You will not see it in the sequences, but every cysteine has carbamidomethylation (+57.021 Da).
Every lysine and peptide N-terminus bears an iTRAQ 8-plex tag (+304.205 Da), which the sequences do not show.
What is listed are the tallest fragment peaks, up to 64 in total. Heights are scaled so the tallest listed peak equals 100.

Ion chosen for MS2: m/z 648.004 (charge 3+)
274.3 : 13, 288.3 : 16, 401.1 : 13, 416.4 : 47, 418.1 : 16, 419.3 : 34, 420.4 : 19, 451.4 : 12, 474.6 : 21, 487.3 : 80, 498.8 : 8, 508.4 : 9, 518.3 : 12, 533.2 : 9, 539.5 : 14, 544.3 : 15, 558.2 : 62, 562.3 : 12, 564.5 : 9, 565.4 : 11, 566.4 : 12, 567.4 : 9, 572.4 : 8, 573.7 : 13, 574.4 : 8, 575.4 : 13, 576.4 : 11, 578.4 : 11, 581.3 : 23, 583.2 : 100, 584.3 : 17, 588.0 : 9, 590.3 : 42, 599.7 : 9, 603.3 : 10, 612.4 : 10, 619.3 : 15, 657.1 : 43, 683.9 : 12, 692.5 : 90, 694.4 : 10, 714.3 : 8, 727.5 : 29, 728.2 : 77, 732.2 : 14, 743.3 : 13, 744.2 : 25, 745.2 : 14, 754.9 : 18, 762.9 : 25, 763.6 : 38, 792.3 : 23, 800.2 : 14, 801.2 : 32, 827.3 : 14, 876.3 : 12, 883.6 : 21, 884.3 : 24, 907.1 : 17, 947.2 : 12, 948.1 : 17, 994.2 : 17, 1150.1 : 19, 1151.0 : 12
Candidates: {"NPDLGFSDYAAAQLR": "very high"}
Chemical formula: C79[13C]7H132N23[15N]O27; Theoretical neutral mass: 1940.9899 Da; Matched intensity: 46%; Cleavages seen: 11 of 14; Protein match: Pre-mRNA-splicing factor SYF2 (Syf2, Q4QRB2); Protein positions: 118-132
Identified fragments:
274.3 : 13 (unknown), 288.3 : 16 (unknown), 401.1 : 13 (unknown), 416.4 : 47 (y3), 418.1 : 16 (unknown), 419.3 : 34 (b1), 420.4 : 19 (unknown), 451.4 : 12 (unknown), 474.6 : 21 (unknown), 487.3 : 80 (y4), 498.8 : 8 (unknown), 508.4 : 9 (unknown), 518.3 : 12 (b7 2+), 533.2 : 9 (unknown), 539.5 : 14 (unknown), 544.3 : 15 (unknown), 558.2 : 62 (y5), 562.3 : 12 (unknown), 564.5 : 9 (unknown), 565.4 : 11 (unknown), 566.4 : 12 (unknown), 567.4 : 9 (unknown), 572.4 : 8 (unknown), 573.7 : 13 (unknown), 574.4 : 8 (unknown), 575.4 : 13 (unknown), 576.4 : 11 (unknown), 578.4 : 11 (unknown), 581.3 : 23 (unknown), 583.2 : 100 (unknown), 584.3 : 17 (unknown), 588.0 : 9 (unknown), 590.3 : 42 (unknown), 599.7 : 9 (y11 2+), 603.3 : 10 (unknown), 612.4 : 10 (unknown), 619.3 : 15 (unknown), 657.1 : 43 (b9 2+), 683.9 : 12 (unknown), 692.5 : 90 (b10 2+), 694.4 : 10 (unknown), 714.3 : 8 (unknown), 727.5 : 29 (unknown), 728.2 : 77 (b11 2+), 732.2 : 14 (unknown), 743.3 : 13 (unknown), 744.2 : 25 (b4), 745.2 : 14 (b4 isotope), 754.9 : 18 (b12-H2O 2+), 762.9 : 25 (unknown), 763.6 : 38 (b12 2+), 792.3 : 23 (y7), 800.2 : 14 (unknown), 801.2 : 32 (b5), 827.3 : 14 (unknown), 876.3 : 12 (unknown), 883.6 : 21 (unknown), 884.3 : 24 (b14 2+), 907.1 : 17 (unknown), 947.2 : 12 (unknown), 948.1 : 17 (unknown), 994.2 : 17 (y9), 1150.1 : 19 (unknown), 1151.0 : 12 (unknown)

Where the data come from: The material is from Rattus rattus. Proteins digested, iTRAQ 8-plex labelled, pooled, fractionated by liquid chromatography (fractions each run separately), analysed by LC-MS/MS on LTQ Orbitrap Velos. Conditions of this sample: material: INS-1E insulinoma cells; strain: INS-1E. Protease used: trypsin. Fragment spectra were generated by CID and measured on LTQ Orbitrap Velos. Fragment masses are of low resolution, good to about 0.5 m/z.